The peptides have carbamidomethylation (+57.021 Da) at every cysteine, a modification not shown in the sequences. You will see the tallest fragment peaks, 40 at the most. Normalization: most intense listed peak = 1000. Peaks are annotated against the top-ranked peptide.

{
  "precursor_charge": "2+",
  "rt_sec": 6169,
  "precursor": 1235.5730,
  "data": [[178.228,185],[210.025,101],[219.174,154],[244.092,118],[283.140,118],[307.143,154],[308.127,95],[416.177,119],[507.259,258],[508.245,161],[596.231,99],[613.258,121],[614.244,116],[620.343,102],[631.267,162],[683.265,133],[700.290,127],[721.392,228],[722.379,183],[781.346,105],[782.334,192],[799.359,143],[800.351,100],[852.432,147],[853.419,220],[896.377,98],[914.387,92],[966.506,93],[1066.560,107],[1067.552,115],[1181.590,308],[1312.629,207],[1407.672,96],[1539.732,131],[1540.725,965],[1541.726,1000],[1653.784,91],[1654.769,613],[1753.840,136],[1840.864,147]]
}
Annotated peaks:
| m/z | ion |
|---|---|
| 307.143 | y2 +CK |
| 507.259 | y4 +SL |
| 620.343 | y5 +L |
| 721.392 | y6 +T |
| 852.432 | y7 +M |
| 1066.560 | y9 +TL |
| 1539.732 | y13 |
| 1653.784 | y14 +N |
| 416.177 | b4 |
| 631.267 | b6 +NT |
| 283.140 | b3-H2O |
| 613.258 | b6-H2O |
| 614.244 | b6-NH3 |
| 700.290 | b7-H2O |
| 799.359 | b8-H2O |
| 914.387 | b9-NH3 |
Matches:
- ATQDNTSVNPMMNTLMTLSLCK, 0.90
Modified residues: only the fixed ones; Chemical formula: C100H172N28O36S4; Calculated monoisotopic mass: 2469.1372 Da; Explained intensity: 28%; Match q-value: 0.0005; Residues whose order the peaks leave open: A1-D4, N5-T6, S7-V8, P10-N13, T14-L15, S19-L20, C21-K22

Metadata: The sample was obtained from Magallana hongkongensis. Sample conditions: material: larval shell; time: larva. Enzyme: trypsin. Recorded with HCD fragmentation (instrument: Orbitrap Fusion Lumos).